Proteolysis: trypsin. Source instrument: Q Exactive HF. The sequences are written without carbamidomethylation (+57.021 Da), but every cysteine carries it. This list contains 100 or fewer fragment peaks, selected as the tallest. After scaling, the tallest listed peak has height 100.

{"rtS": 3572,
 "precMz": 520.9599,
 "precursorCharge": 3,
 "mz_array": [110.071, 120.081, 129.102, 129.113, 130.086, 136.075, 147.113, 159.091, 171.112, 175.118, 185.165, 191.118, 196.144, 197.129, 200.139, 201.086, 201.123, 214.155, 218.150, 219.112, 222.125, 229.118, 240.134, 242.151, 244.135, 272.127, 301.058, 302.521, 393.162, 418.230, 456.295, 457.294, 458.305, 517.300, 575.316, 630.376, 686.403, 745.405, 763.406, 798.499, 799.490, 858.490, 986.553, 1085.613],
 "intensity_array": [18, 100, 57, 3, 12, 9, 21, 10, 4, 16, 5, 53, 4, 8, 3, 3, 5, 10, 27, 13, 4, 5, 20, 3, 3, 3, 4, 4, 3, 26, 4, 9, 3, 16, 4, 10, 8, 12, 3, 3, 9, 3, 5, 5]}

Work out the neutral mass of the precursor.
A neutral mass of 1559.858 Da follows from (m/z − 1.00728) × 3.

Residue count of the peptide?
14 residues long.

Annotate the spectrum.
147.113 -> y1, 218.150 -> y2, 418.230 -> y4, 517.300 -> y5, 630.376 -> y6, 745.405 -> y7, 858.490 -> y8, 986.553 -> y9, 1085.613 -> y10, 219.112 -> b2, 575.316 -> b5, 129.102 -> y1-H2O, 130.086 -> y1-NH3, 200.139 -> y2-H2O, 201.123 -> y2-NH3, 191.118 -> a2, 171.112 -> internal-VA, 201.086 -> internal-AE, 214.155 -> internal-QL-CO, 229.118 -> internal-LD, 242.151 -> internal-QL, 120.081 -> immonium F

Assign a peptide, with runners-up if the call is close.
AFEKVQLDLVAEAK, 0.99